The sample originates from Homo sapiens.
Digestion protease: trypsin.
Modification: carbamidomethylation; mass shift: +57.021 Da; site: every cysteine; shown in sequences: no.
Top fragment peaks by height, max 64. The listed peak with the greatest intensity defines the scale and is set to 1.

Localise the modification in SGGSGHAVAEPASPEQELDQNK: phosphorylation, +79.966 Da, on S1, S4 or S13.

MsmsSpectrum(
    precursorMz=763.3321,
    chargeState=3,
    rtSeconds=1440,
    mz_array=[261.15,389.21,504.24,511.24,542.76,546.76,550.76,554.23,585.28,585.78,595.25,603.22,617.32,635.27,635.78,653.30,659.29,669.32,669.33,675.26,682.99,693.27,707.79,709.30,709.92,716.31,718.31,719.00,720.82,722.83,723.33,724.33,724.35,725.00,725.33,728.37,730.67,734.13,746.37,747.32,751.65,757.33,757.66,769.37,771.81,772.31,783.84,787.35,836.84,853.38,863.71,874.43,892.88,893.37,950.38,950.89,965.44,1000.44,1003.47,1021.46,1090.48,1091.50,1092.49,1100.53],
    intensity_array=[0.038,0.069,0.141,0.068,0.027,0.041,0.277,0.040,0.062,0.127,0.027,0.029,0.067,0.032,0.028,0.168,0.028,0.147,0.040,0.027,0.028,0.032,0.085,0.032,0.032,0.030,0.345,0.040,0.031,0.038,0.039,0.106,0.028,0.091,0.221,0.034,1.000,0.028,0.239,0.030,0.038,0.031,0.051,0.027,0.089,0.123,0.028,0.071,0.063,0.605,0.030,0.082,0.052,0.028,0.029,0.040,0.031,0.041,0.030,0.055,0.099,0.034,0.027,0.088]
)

Compatible with b8 at 653.30, y12 2+ at 718.31 and b10 at 853.38: S13. Not compatible: S4. The ions b8 at 653.30, y12 2+ at 718.31 and b10 at 853.38 fit S13 and not S1. The location is S13: SGGSGHAVAEPAS(ph)PEQELDQNK.

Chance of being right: 0.99
Fragment matches: 261.15 -> y2, 389.21 -> y3, 504.24 -> y4, 511.24 -> b12 2+, 550.76 -> y9 2+, 554.23 -> b7, 585.28 -> y10-H3PO4 2+, 617.32 -> y5, 653.30 -> b8, 669.32 -> y12-H3PO4 2+, 707.79 -> b15 2+, 709.30 -> y12-H2O 2+, 718.31 -> y12 2+, 722.83 -> b16-H3PO4 2+, 724.33 -> b9, 728.37 -> y6-H2O, 730.67 -> prec-H3PO4 3+, 746.37 -> y6, 757.33 -> prec-H2O 3+, 757.66 -> prec-NH3 3+, 769.37 -> y14-H3PO4 2+, 771.81 -> b16 2+, 772.31 -> b16 2+ iso1, 787.35 -> b17-H3PO4 2+, 853.38 -> b10, 874.43 -> y7, 892.88 -> b18 2+, 950.38 -> b19 2+, 950.89 -> b19 2+ iso1, 965.44 -> b20-H3PO4 2+, 1000.44 -> y18 2+, 1003.47 -> y8, 1021.46 -> b12, 1090.48 -> b13-H3PO4, 1092.49 -> y21-NH3 2+, 1100.53 -> y9